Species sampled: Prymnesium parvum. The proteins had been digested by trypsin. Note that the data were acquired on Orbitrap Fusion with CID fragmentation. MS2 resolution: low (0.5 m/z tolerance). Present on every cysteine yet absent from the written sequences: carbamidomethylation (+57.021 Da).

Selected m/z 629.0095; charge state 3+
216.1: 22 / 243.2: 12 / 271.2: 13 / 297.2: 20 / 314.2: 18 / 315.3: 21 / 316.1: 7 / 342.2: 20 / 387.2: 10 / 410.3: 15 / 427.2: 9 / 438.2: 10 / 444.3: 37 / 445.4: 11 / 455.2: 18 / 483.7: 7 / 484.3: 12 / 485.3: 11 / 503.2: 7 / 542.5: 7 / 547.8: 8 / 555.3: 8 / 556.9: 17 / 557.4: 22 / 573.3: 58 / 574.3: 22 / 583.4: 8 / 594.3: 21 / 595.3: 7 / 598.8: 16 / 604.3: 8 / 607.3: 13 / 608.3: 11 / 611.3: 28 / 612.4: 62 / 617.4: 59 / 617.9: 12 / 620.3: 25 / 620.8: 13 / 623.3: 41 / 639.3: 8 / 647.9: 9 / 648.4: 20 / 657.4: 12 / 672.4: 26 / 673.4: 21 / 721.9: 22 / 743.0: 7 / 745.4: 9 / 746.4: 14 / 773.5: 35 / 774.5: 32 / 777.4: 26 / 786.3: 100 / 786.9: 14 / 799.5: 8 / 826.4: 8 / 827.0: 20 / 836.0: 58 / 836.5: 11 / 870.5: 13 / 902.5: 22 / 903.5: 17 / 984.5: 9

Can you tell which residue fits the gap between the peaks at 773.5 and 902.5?
Taking the difference yields 129.0, in agreement with glutamate (E), residue mass 129.0.

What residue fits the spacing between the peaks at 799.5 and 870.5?
The gap equals 71.0 and corresponds to alanine (A), which has a residue mass of 71.0.

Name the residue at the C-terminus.
Lysine (K).

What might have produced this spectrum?
NTVSTKPAAIETVEPISK
Est. probability: 99%

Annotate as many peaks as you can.
216.1 b(2), 297.2 b(3)-H2O, 315.3 b(3), 387.2 y(7)++, 444.3 y(4), 445.4 y(4) 13C, 503.2 b(5), 547.8 b(11)-H2O++, 555.3 y(5)-H2O, 556.9 b(11)++, 573.3 y(5), 574.3 y(5) 13C, 607.3 b(12)++, 623.3 precursor-H2O+++, 647.9 b(13)-H2O++, 672.4 y(6), 773.5 y(7), 786.3 y(15)++, 799.5 b(8), 826.4 b(16)++ or y(16)-H2O++, 836.0 y(16)++, 870.5 b(9), 902.5 y(8)

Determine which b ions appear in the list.
b2, b3, b5, b8, b9, b11 and b12.

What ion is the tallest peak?
The peak at m/z 786.3 comes from y(15)++, that is, the last 15 residues (STKPAAIETVEPISK), charge 2+.